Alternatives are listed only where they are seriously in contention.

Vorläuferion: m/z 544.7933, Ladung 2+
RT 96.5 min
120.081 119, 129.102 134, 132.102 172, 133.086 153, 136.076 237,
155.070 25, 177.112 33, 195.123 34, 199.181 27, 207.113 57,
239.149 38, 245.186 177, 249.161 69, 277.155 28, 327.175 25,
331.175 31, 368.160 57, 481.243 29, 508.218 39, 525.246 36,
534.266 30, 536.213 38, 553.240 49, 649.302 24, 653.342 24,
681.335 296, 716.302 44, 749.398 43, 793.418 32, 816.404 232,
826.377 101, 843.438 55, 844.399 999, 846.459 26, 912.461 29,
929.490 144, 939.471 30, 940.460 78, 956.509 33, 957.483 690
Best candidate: KYGQGFYLI (99%)
Mods: none
Calculated mass: 1087.5702 Da
Mass error: +1.7 ppm
Share of listed intensity explained: 76%
Backbone bonds with an ion: 4 of 8
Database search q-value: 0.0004
Protein match: LLGL scribble cell polarity complex component 2 (LLGL2, Q6P1M3)
Protein positions: 905-913
Protein's organism: Homo sapiens
Measured neutral mass: 1087.572 Da
Residues whose order the peaks leave open: K1-G5
Assignments:
120.081	immonium F
132.102	y1+
136.076	immonium Y
245.186	y2+
249.161	internal-YL-CO
277.155	internal-YL
331.175	b3-H2O+
368.160	internal-GFY
481.243	internal-GFYL
534.266	b5+
653.342	a6+
681.335	b6+
816.404	a7+
844.399	b7+
929.490	a8+
939.471	b8-H2O+
940.460	b8-NH3+
957.483	b8+

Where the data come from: This one is from Homo sapiens. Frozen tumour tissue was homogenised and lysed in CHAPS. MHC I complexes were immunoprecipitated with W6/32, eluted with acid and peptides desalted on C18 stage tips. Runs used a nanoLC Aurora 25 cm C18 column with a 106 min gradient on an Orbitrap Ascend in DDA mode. The sample: material: primary tumor tissue (colon); clinical group: mucinous adenocarcinoma; extract: HLA class I peptides (W6/32 immunoprecipitation). The samples were not digested with a protease. Data were collected on Orbitrap Ascend.